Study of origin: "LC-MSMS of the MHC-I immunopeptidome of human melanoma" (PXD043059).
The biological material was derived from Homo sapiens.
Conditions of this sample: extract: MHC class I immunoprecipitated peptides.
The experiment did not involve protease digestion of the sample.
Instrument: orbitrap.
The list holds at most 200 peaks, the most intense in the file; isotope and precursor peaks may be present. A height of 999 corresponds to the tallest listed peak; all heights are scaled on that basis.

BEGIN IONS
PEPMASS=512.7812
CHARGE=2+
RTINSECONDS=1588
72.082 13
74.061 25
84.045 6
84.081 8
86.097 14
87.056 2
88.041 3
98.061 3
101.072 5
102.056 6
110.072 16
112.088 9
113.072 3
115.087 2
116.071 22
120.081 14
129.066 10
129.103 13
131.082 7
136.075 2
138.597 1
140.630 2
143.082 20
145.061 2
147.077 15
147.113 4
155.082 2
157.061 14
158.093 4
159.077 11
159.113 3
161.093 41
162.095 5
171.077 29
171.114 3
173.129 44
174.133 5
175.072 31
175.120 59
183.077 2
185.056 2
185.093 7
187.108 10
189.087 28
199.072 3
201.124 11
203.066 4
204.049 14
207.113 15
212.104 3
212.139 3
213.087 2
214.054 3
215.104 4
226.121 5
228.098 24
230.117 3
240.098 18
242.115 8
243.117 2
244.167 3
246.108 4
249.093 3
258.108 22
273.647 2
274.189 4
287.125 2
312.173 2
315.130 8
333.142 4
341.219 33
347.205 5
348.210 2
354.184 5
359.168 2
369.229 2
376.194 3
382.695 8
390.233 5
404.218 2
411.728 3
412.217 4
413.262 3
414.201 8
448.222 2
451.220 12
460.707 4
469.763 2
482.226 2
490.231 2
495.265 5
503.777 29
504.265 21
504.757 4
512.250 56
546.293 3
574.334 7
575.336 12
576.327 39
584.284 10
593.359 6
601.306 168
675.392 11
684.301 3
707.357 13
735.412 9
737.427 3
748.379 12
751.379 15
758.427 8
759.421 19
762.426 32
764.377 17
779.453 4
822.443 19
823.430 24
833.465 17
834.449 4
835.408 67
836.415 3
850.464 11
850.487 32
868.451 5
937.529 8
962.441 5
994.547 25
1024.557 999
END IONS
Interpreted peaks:
175.12	y1
274.19	y2
593.36	y4
779.45	y6
390.23	y6^2
850.49	y7
937.53	y8
175.07	b2
246.11	b3
333.14	b4
751.38	b7
376.19	b7^2
158.09	y1-NH3
413.26	y3-NH3
576.33	y4-NH3
675.39	y5-NH3
762.43	y6-NH3
833.47	y7-NH3
157.06	b2-H2O
228.10	b3-H2O
315.13	b4-H2O
414.20	b5-H2O
147.08	a2
503.78	prec-H2O^2
504.27	prec-NH3^2
1024.56	prec
72.08	Imm-V
112.09	Imm-R-NH3
136.08	Imm-Y
Assignment: SSASVYRVR 0.90
Calculated monoisotopic mass: 1023.5461 Da | Precursor mass error: +1.7 ppm | Matched intensity: 56% | Bond coverage: 7 of 8 | Source protein: Serine/threonine-protein kinase Kist (UHMK1, Q8TAS1) | Species: Homo sapiens | Neutral mass: 1023.548 Da | Residues the ladder does not order: Y6-R7